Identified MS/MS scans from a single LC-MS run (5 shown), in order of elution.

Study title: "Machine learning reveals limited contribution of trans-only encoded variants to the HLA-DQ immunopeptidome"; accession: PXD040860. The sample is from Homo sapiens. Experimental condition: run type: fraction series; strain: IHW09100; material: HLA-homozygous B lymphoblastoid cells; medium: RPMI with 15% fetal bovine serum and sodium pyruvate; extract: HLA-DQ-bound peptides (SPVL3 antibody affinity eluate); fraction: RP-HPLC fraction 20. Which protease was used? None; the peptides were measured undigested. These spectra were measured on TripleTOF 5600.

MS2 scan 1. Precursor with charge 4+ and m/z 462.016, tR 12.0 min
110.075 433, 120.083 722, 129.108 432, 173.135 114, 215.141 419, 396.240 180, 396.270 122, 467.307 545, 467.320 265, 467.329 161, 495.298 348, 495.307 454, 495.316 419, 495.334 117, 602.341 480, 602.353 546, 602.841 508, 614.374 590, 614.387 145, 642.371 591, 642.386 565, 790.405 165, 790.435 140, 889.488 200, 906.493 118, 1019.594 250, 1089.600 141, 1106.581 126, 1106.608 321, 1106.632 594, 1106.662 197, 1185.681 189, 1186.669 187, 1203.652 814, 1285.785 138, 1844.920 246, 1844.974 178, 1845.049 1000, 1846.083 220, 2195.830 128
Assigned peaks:
906.493 → y8
1019.594 → y9
1106.608 → y10
1203.652 → y11
602.341 → y11(2+)
396.240 → b4
495.307 → b5
642.371 → b6
790.405 → y7-NH3
889.488 → y8-NH3
1089.600 → y10-NH3
1185.681 → y11-H2O
1186.669 → y11-NH3
467.307 → a5
614.374 → a6
1845.049 → parent
120.083 → immonium F
602.841 → y11(2+) 13C
Peptide call: APRAVFPSIVGRPRHQG, fairly confident

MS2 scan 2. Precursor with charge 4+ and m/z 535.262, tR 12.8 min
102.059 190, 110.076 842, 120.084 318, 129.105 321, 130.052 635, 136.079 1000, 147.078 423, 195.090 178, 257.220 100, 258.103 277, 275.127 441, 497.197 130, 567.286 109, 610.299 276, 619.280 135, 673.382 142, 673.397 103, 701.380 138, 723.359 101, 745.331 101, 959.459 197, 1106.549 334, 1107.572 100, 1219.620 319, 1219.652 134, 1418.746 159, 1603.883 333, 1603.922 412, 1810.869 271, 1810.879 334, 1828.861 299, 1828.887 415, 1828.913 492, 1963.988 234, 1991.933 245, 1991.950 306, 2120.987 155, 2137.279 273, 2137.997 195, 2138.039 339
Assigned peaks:
147.078 → y1
275.127 → b2
701.380 → b6
959.459 → b8
1106.549 → b9
1219.620 → b10
610.299 → b10(2+)
1418.746 → b12
567.286 → b15(3+)
1828.861 → b16
1991.933 → b17
130.052 → y1-NH3
1810.869 → b16-H2O
673.382 → a6
2137.997 → parent
Peptide call: HHKAQVEEFLAQHGSEYQ, confident

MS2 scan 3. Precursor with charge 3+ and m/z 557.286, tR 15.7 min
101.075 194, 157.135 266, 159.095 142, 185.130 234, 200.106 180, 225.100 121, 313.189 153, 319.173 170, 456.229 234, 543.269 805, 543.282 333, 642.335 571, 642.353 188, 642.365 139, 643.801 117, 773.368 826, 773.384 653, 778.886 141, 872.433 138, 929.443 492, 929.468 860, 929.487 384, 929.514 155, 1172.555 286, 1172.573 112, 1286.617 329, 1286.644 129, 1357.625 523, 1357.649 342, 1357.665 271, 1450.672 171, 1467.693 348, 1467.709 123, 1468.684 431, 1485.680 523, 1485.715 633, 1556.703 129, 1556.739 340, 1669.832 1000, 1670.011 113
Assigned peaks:
319.173 → y3
456.229 → y4
543.269 → y5
642.335 → y6
773.368 → y7
872.433 → y8
929.468 → y9
1172.555 → y11
1286.617 → y12
643.801 → y12(2+)
1357.649 → y13
1485.715 → y14
1556.739 → y15
778.886 → y15(2+)
185.130 → b2
313.189 → b3
1467.693 → y14-H2O
1468.684 → y14-NH3
157.135 → a2
1669.832 → parent
200.106 → AQ internal
225.100 → SH internal
Peptide call: LAQANGWGVMVSHRSG, confident

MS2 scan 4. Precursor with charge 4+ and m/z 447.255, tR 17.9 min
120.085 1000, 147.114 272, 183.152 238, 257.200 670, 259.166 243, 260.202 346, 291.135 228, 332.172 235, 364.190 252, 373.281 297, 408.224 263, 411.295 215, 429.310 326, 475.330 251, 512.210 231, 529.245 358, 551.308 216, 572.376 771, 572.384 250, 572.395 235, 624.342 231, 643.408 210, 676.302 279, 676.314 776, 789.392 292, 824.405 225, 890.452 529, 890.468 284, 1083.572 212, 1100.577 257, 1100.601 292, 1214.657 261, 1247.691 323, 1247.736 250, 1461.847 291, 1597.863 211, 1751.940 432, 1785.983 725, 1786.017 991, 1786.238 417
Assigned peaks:
147.114 → y1
260.202 → y2
475.330 → y4
572.376 → y5
1100.601 → y9
1247.691 → y10
624.342 → y10(2+)
1461.847 → y12
1214.657 → b10
1083.572 → y9-NH3
408.224 → b4-H2O
1786.017 → parent
529.245 → QERD internal
120.085 → immonium F
Peptide call: NPITIFQERDPSKIK, confident

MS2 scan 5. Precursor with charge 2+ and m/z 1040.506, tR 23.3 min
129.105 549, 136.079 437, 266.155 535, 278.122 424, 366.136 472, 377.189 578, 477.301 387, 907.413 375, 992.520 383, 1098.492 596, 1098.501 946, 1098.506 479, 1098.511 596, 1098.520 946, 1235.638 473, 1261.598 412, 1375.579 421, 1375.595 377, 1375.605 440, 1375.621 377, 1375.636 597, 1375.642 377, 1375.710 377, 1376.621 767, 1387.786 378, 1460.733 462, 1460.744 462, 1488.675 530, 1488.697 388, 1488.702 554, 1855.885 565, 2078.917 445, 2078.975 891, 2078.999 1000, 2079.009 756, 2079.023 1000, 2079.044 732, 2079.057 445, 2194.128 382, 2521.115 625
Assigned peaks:
1855.885 → y16
1098.506 → b10
1261.598 → b11
1375.605 → b12
1488.697 → b13
Peptide call: (-17.03)-QLEDGRTLSDYNIQKEST, fairly confident